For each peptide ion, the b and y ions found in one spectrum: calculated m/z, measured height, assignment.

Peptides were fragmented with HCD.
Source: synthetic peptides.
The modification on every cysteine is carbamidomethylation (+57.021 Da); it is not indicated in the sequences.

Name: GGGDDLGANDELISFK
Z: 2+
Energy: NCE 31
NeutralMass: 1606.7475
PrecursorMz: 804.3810
mass: [115.050, 147.113, 172.072, 287.099, 294.181, 381.213, 402.126, 494.297, 515.210, 607.381, 736.424, 747.360, 851.451, 965.494, 1036.531, 1093.552, 1206.636, 1321.663]
y: [5, 21, 7, 21, 13, 54, 27, 19, 17, 12, 9, 3, 13, 29, 26, 100, 20, 8]
assignment: ["b2", "y1", "b3", "b4", "y2", "y3", "b5", "y4", "b6", "y5", "y6", "y14^2+", "y7", "y8", "y9", "y10", "y11", "y12"]

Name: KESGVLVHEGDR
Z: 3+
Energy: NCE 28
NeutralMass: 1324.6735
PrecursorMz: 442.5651
mass: [175.119, 307.138, 345.177, 347.167, 356.672, 357.213, 413.214, 425.743, 476.210, 490.264, 491.259, 501.267, 534.775, 599.297, 613.269, 712.337, 713.419, 825.421]
y: [35, 89, 7, 29, 23, 11, 22, 15, 71, 13, 17, 22, 88, 100, 82, 35, 19, 24]
assignment: ["y1", "y5^2+", "b3", "y3", "y6^2+", "b7^2+", "y7^2+", "b8^2+", "y4", "b9^2+", "y9^2+", "b5", "y10^2+", "y11^2+", "y5", "y6", "b7", "y7"]

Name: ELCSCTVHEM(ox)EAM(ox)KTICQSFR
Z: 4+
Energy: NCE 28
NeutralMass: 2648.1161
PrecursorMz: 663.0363
mass: [175.119, 243.134, 349.158, 403.165, 409.219, 520.271, 537.278, 593.789, 600.601, 629.308, 633.623, 667.306, 693.829, 697.309, 720.650, 749.660, 767.347, 776.653, 803.004, 810.393, 831.868, 900.397, 911.440, 949.932, 1000.455, 1039.535, 1080.471]
y: [4, 14, 2, 4, 3, 5, 4, 4, 14, 7, 9, 22, 2, 15, 39, 100, 11, 3, 63, 8, 7, 9, 11, 3, 3, 3, 2]
assignment: ["y1", "b2", "y5^2+", "b3", "y3", "y8^2+", "y4", "y9^2+", "y14^3+", "y10^2+", "y15^3+", "y16^3+", "y11^2+", "y5", "y17^3+", "y18^3+", "y12^2+", "b19^3+", "y19^3+", "y6", "y13^2+", "y14^2+", "y7", "y15^2+", "y16^2+", "y8", "y17^2+"]

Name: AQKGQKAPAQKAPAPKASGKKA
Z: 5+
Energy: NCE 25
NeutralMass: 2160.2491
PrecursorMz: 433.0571
mass: [200.103, 218.150, 245.653, 281.171, 318.863, 328.198, 342.542, 356.709, 379.556, 385.240, 393.745, 403.235, 405.235, 429.264, 435.586, 440.754, 459.265, 477.790, 483.956, 490.298, 491.616, 504.783, 507.635, 513.309, 534.314, 550.333, 561.336, 568.830, 577.356, 604.349, 612.027, 641.373, 641.385, 688.394, 689.430, 712.410, 786.483, 809.463, 857.520, 1008.559]
y: [14, 9, 3, 7, 19, 4, 10, 13, 4, 5, 22, 28, 3, 22, 2, 7, 13, 100, 42, 10, 2, 14, 13, 31, 5, 4, 14, 12, 8, 4, 3, 4, 4, 4, 3, 3, 16, 3, 3, 2]
assignment: ["b2", "y2", "y5^2+", "y6^2+", "y10^3+", "b3", "y11^3+", "b7^2+", "b11^3+", "y12^3+", "y8^2+", "b12^3+", "b8^2+", "y9^2+", "b13^3+", "b9^2+", "b14^3+", "y10^2+", "y15^3+", "y5", "b15^3+", "b10^2+", "y16^3+", "y11^2+", "b16^3+", "y17^3+", "y6", "b11^2+", "y12^2+", "b12^2+", "y19^3+", "b6", "y13^2+", "b14^2+", "y7", "b7", "y8", "b8", "y9", "b10"]

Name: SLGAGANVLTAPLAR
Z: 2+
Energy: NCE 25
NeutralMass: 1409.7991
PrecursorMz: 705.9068
mass: [175.119, 201.123, 246.156, 258.145, 329.182, 386.203, 456.293, 457.241, 527.330, 541.819, 571.283, 577.338, 605.849, 628.378, 662.391, 670.352, 741.462, 783.436, 840.530, 884.484, 954.573, 1025.610, 1082.632, 1153.669, 1210.690]
y: [3, 10, 3, 18, 11, 4, 41, 6, 29, 1, 5, 5, 24, 57, 2, 21, 100, 5, 28, 4, 47, 14, 41, 5, 20]
assignment: ["y1", "b2", "y2", "b3", "b4", "b5", "y4", "b6", "y5", "y11^2+", "b7", "y12^2+", "y13^2+", "y6", "y14^2+", "b8", "y7", "b9", "y8", "b10", "y9", "y10", "y11", "y12", "y13"]

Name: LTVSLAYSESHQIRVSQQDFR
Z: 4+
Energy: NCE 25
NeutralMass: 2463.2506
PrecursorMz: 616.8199
mass: [215.139, 219.111, 322.187, 401.239, 437.214, 500.927, 514.324, 518.270, 572.952, 574.812, 627.306, 638.841, 650.985, 688.680, 707.371, 715.031, 717.691, 750.714, 780.363, 784.396, 793.420, 815.408, 858.924, 940.456, 975.974, 1032.516, 1076.032]
y: [32, 2, 21, 2, 1, 1, 1, 1, 3, 2, 15, 2, 35, 28, 2, 1, 76, 100, 2, 28, 1, 4, 15, 12, 12, 2, 6]
assignment: ["b2", "y3^2+", "y2", "b4", "y3", "y12^3+", "b5", "y8^2+", "y14^3+", "y9^2+", "y15^3+", "y10^2+", "y16^3+", "y17^3+", "y11^2+", "b19^3+", "y18^3+", "y19^3+", "y6", "y20^3+", "b14^2+", "y13^2+", "y14^2+", "y15^2+", "y16^2+", "y17^2+", "y18^2+"]

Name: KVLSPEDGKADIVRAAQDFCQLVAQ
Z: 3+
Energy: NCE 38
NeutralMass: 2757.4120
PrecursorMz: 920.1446
mass: [147.076, 218.114, 228.171, 317.182, 341.255, 428.287, 570.798, 654.382, 769.409, 825.962, 826.430, 889.992, 947.505, 1021.039, 1101.055, 1165.084]
y: [100, 62, 6, 4, 11, 17, 3, 4, 16, 3, 6, 6, 30, 16, 6, 7]
assignment: ["y1", "y2", "b2", "y3", "b3", "b4", "b11^2+", "b6", "b7", "b16^2+", "b8", "b17^2+", "b18^2+", "b19^2+", "b20^2+", "b21^2+"]

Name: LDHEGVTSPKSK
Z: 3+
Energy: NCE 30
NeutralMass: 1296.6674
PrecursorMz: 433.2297
mass: [147.113, 229.118, 230.150, 234.145, 273.666, 276.624, 324.190, 362.240, 366.177, 373.724, 376.682, 402.235, 459.293, 466.756, 495.220, 535.285, 546.325, 552.241, 576.288, 592.799, 647.372, 651.310, 746.441, 752.357, 803.462, 839.389, 932.505]
y: [7, 11, 31, 24, 13, 1, 11, 11, 13, 1, 4, 2, 100, 5, 6, 37, 46, 24, 2, 47, 40, 32, 2, 8, 18, 2, 13]
assignment: ["y1", "b2", "y4^2+", "y2", "y5^2+", "b5^2+", "y6^2+", "y3", "b3", "y7^2+", "b7^2+", "y8^2+", "y4", "y9^2+", "b4", "y10^2+", "y5", "b5", "b11^2+", "y11^2+", "y6", "b6", "y7", "b7", "y8", "b8", "y9"]

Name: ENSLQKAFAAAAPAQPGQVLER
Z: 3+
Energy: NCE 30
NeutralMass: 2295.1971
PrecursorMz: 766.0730
mass: [175.119, 244.093, 304.162, 322.690, 331.125, 399.727, 417.246, 444.209, 463.756, 495.256, 516.314, 530.775, 547.801, 566.293, 572.267, 583.320, 601.812, 644.373, 700.362, 701.394, 771.400, 798.447, 918.468, 926.505, 989.505, 997.543, 1060.542, 1061.550, 1094.595, 1131.579, 1165.632, 1202.616]
y: [9, 3, 3, 1, 2, 15, 6, 2, 2, 7, 4, 9, 27, 8, 5, 5, 3, 2, 2, 7, 8, 100, 3, 11, 5, 8, 4, 3, 53, 5, 5, 13]
assignment: ["y1", "b2", "y2", "y5^2+", "b3", "y7^2+", "y3", "b4", "y8^2+", "b9^2+", "y4", "b10^2+", "y10^2+", "b11^2+", "b5", "y11^2+", "b12^2+", "y5", "b6", "y6", "b7", "y7", "b8", "y8", "b9", "y9", "b10", "b21^2+", "y10", "b11", "y11", "b12"]

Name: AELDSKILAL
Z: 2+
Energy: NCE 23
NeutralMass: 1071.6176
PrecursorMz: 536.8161
mass: [132.102, 201.087, 203.139, 314.171, 316.223, 379.208, 429.198, 429.307, 435.750, 436.776, 471.269, 501.298, 516.230, 644.325, 644.434, 757.409, 759.461, 870.493, 872.545, 941.530]
y: [30, 92, 38, 16, 5, 1, 7, 1, 6, 20, 14, 5, 4, 3, 22, 17, 53, 47, 100, 44]
assignment: ["y1", "b2", "y2", "b3", "y3", "b7^2+", "b4", "y4", "b8^2+", "y8^2+", "b9^2+", "y9^2+", "b5", "b6", "y6", "b7", "y7", "b8", "y8", "b9"]